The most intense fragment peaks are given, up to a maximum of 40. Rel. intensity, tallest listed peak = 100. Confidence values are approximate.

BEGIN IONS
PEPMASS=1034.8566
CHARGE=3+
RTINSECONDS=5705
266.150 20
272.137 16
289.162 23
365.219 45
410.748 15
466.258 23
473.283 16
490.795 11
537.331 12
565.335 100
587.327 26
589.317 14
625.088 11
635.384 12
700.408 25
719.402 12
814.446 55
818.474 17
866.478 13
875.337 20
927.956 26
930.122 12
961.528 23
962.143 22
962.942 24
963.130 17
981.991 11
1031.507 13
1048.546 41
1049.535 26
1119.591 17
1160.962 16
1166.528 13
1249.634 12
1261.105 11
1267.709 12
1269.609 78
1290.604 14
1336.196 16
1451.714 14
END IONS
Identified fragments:
289.162 → y2 +NR
473.283 → y4 +AI
587.327 → y5 +N
700.408 → y6 +L
814.446 → y7 +N
961.528 → y8 +F
1048.546 → y9 +S
1119.591 → y10 +A
1269.609 → y24^2
1451.714 → y28^2
466.258 → b5
565.335 → b6 +V
719.402 → b8 +PG
818.474 → b9 +V
272.137 → y2-17
1261.105 → y24-17^2
266.150 → int PPA
365.219 → int VPPA
Leading candidate: TVPPAVPGVTFLSGGQ[Deamidated]SEEEASFNLNAINR, probability 0.70 / something unlisted, probability 0.30

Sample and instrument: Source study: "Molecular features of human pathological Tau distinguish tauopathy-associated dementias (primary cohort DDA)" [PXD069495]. Taxon: Homo sapiens. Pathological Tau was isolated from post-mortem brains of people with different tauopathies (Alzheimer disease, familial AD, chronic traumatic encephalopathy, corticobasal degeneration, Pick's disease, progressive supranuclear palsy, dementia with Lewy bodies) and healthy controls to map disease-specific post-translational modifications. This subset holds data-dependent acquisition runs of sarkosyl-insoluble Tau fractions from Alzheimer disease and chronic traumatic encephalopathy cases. Proteolytic enzyme: trypsin. The experiment used timsTOF Pro as its mass spectrometer.